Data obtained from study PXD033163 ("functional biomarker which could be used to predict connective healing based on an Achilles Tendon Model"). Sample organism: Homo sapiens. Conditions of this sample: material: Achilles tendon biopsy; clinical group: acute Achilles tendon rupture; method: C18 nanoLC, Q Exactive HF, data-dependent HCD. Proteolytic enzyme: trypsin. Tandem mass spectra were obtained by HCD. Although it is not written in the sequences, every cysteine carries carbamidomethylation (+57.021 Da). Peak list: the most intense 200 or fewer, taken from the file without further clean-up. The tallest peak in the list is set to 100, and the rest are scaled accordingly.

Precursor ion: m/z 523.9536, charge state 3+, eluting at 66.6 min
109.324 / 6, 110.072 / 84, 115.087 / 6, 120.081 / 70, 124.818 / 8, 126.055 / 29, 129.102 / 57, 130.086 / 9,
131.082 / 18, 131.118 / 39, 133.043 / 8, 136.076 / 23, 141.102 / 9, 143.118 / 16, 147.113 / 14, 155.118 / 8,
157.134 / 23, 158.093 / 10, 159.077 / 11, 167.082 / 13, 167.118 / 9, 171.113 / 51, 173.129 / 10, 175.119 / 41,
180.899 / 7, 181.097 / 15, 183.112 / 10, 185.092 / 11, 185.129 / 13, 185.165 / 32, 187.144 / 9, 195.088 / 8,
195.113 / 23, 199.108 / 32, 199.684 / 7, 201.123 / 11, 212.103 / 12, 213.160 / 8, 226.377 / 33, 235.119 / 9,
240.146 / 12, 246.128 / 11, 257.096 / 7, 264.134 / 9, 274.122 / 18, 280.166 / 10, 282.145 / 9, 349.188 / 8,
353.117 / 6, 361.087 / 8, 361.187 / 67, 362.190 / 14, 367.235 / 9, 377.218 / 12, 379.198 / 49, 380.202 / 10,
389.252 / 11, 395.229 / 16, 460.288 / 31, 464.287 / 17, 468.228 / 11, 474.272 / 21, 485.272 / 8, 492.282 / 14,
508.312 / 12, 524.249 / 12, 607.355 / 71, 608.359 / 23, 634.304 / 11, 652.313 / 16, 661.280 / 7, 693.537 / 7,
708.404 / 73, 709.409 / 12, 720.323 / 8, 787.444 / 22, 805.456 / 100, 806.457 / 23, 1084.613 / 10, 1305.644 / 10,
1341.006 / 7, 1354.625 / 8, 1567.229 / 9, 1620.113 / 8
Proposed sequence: ICPPPSIPTFATLR - very high
Elemental formula: C72H116N18O19S | Precursor mass error: +0.3 ppm | Backbone bonds with an ion: 9 of 13 | From protein: Beta-2-glycoprotein 1 (APOH, P02749) | Species: Homo sapiens | Observed mass: 1568.839 Da | Residues the ladder does not order: I1-C2, P5-S6, T12-L13
What each peak is:
m/z 805.456: y7+
m/z 708.404: y6+
m/z 607.355: y5+
m/z 120.081: immonium F
m/z 379.198: PPPS internal
m/z 175.119: y1+
m/z 460.288: y4+
m/z 608.359: y5+ 13C
m/z 806.457: y7+ 13C
m/z 787.444: y7-H2O+
m/z 274.122: b2+
m/z 395.229: PPSI internal
m/z 652.313: b6+
m/z 492.282: PPPSI internal
m/z 709.409: y6+ 13C
m/z 246.128: a2+
m/z 634.304: b6-H2O+
m/z 468.228: b4+
m/z 389.252: y3+
m/z 380.202: PPPS internal 13C
m/z 1084.613: y10-H2O+
m/z 158.093: y1-NH3+
m/z 264.134: PPS-H2O internal
m/z 282.145: PPS internal
m/z 133.043: immonium C(cam)